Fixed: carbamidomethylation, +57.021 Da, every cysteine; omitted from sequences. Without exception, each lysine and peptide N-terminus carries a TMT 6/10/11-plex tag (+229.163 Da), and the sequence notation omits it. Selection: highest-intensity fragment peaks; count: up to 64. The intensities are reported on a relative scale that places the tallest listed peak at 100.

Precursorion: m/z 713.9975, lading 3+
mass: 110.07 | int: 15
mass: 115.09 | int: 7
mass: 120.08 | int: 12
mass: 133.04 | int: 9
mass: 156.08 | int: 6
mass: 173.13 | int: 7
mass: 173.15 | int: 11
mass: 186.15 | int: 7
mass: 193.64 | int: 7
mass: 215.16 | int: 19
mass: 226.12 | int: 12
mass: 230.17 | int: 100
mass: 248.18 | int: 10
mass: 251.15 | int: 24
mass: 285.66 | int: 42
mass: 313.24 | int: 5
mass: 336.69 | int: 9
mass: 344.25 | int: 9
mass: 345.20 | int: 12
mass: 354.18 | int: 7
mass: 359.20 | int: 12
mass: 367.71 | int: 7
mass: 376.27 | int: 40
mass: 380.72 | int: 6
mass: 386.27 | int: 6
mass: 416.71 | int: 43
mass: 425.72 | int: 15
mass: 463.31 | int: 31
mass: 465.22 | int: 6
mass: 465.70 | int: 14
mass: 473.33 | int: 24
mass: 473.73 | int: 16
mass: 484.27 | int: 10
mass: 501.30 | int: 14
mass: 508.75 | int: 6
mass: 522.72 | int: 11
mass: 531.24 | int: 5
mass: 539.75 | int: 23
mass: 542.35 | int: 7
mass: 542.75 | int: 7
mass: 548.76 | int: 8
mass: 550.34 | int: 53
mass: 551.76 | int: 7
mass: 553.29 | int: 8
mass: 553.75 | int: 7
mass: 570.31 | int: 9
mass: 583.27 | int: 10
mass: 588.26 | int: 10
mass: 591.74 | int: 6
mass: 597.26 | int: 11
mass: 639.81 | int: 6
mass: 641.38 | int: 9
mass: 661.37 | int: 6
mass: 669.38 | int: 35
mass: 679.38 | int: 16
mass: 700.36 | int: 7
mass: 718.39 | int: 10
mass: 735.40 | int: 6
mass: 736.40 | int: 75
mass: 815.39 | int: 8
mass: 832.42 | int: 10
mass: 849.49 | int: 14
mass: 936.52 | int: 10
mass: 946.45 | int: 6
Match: RDS[Phospho]FDNCSLGESSK - 99%
PTMs: phosphorylation on S3 | Calculated monoisotopic mass: 2138.9709 Da | Matched intensity: 62% | Protein: Telomere-associated protein RIF1 (RIF1, Q5UIP0) | Position in protein: 1686-1699 | Taxon: Homo sapiens | Residues the ladder does not order: S3-D5
Assignments:
mass: 110.07 | int: 15 | annotation: ?
mass: 115.09 | int: 7 | annotation: ?
mass: 120.08 | int: 12 | annotation: F immonium
mass: 133.04 | int: 9 | annotation: C(cam) immonium
mass: 156.08 | int: 6 | annotation: ?
mass: 173.13 | int: 7 | annotation: ?
mass: 173.15 | int: 11 | annotation: ?
mass: 186.15 | int: 7 | annotation: ?
mass: 193.64 | int: 7 | annotation: b1(2+)
mass: 215.16 | int: 19 | annotation: ?
mass: 226.12 | int: 12 | annotation: ?
mass: 230.17 | int: 100 | annotation: cleaved tag
mass: 248.18 | int: 10 | annotation: ?
mass: 251.15 | int: 24 | annotation: b2(2+)
mass: 285.66 | int: 42 | annotation: b3-H3PO4(2+)
mass: 313.24 | int: 5 | annotation: ?
mass: 336.69 | int: 9 | annotation: ?
mass: 344.25 | int: 9 | annotation: ?
mass: 345.20 | int: 12 | annotation: ?
mass: 354.18 | int: 7 | annotation: ?
mass: 359.20 | int: 12 | annotation: b4-H3PO4(2+)
mass: 367.71 | int: 7 | annotation: ?
mass: 376.27 | int: 40 | annotation: y1
mass: 380.72 | int: 6 | annotation: ?
mass: 386.27 | int: 6 | annotation: b1
mass: 416.71 | int: 43 | annotation: b5-H3PO4(2+)
mass: 425.72 | int: 15 | annotation: ?
mass: 463.31 | int: 31 | annotation: y2
mass: 465.22 | int: 6 | annotation: ?
mass: 465.70 | int: 14 | annotation: b5(2+)
mass: 473.33 | int: 24 | annotation: ?
mass: 473.73 | int: 16 | annotation: b6-H3PO4(2+)
mass: 484.27 | int: 10 | annotation: b2-NH3
mass: 501.30 | int: 14 | annotation: b2
mass: 508.75 | int: 6 | annotation: ?
mass: 522.72 | int: 11 | annotation: b6(2+)
mass: 531.24 | int: 5 | annotation: ?
mass: 539.75 | int: 23 | annotation: ?
mass: 542.35 | int: 7 | annotation: ?
mass: 542.75 | int: 7 | annotation: ?
mass: 548.76 | int: 8 | annotation: ?
mass: 550.34 | int: 53 | annotation: y3
mass: 551.76 | int: 7 | annotation: ?
mass: 553.29 | int: 8 | annotation: ?
mass: 553.75 | int: 7 | annotation: b7-H3PO4(2+)
mass: 570.31 | int: 9 | annotation: ?
mass: 583.27 | int: 10 | annotation: ?
mass: 588.26 | int: 10 | annotation: ?
mass: 591.74 | int: 6 | annotation: ?
mass: 597.26 | int: 11 | annotation: b8-H3PO4(2+)
mass: 639.81 | int: 6 | annotation: ?
mass: 641.38 | int: 9 | annotation: ?
mass: 661.37 | int: 6 | annotation: y4-H2O
mass: 669.38 | int: 35 | annotation: ?
mass: 679.38 | int: 16 | annotation: y4
mass: 700.36 | int: 7 | annotation: ?
mass: 718.39 | int: 10 | annotation: y5-H2O
mass: 735.40 | int: 6 | annotation: ?
mass: 736.40 | int: 75 | annotation: y5
mass: 815.39 | int: 8 | annotation: ?
mass: 832.42 | int: 10 | annotation: b5-H3PO4
mass: 849.49 | int: 14 | annotation: y6
mass: 936.52 | int: 10 | annotation: y7
mass: 946.45 | int: 6 | annotation: b6-H3PO4

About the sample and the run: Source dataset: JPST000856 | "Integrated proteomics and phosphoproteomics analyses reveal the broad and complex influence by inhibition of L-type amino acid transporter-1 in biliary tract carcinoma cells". The sample material stems from Homo sapiens. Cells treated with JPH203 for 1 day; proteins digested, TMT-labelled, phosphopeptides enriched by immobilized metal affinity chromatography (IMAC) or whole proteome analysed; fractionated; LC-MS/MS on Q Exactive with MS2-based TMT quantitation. Sample details: strain: HuCCT1; material: biliary tract cancer cells; extract: IMAC phosphopeptide enrichment. Proteolysis: trypsin. The mass spectrometer was Q Exactive.